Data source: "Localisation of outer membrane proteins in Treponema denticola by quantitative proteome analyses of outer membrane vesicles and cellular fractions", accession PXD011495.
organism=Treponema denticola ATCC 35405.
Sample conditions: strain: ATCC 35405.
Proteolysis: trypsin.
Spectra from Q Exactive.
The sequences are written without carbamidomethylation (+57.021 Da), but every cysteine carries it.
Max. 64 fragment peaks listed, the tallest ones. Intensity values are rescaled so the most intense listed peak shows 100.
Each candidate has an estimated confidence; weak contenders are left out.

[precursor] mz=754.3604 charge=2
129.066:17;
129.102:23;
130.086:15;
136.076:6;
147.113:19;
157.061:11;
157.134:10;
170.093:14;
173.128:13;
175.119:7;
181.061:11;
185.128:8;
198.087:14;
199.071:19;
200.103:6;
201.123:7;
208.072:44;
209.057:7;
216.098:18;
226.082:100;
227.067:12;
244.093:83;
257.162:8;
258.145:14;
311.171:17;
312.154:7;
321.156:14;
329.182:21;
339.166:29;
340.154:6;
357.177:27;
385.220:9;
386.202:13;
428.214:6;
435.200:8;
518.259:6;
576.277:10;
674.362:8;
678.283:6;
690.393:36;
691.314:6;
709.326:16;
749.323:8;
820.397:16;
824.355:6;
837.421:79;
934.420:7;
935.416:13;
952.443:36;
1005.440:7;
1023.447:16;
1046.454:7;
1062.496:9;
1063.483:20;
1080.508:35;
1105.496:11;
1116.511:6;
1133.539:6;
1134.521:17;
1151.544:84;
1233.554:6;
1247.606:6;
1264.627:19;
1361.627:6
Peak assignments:
129.066  a1+
129.102  y1-H2O+
130.086  y1-NH3+
136.076  Imm-Y
147.113  y1+
157.061  b1+
157.134  int(LA-CO)
173.128  int(SL-CO)
185.128  int(LA)
200.103  int(AQ)
201.123  int(SL)
216.098  a2+
226.082  b2-H2O+
227.067  b2-NH3+
244.093  b2+
257.162  y2-H2O+
258.145  y2-NH3+
329.182  a3+
339.166  b3-H2O+
340.154  b3-NH3+
357.177  b3+
385.220  y3-H2O+
386.202  y3-NH3+
428.214  b4+
435.200  int(DYR)
518.259  y4+
576.277  y9++
674.362  y5+
820.397  y6-NH3+
837.421  y6+
935.416  y7-NH3+
952.443  y7+
1062.496  y8-H2O+
1063.483  y8-NH3+
1080.508  y8+
1105.496  b9+
1133.539  y9-H2O+
1134.521  y9-NH3+
1151.544  y9+
1233.554  b10+
1247.606  y10-NH3+
1264.627  y10+
First choice: (ac)-NSLAQDYRDQQK
Probability correct: 90%
Could also be: nothing close
Modified residues: acetylation on the N-terminus
Molecular formula: C62H98N20O24
Mass error: -0.0 ppm
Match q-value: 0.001
Species: Treponema denticola
Stretches of unproven order: none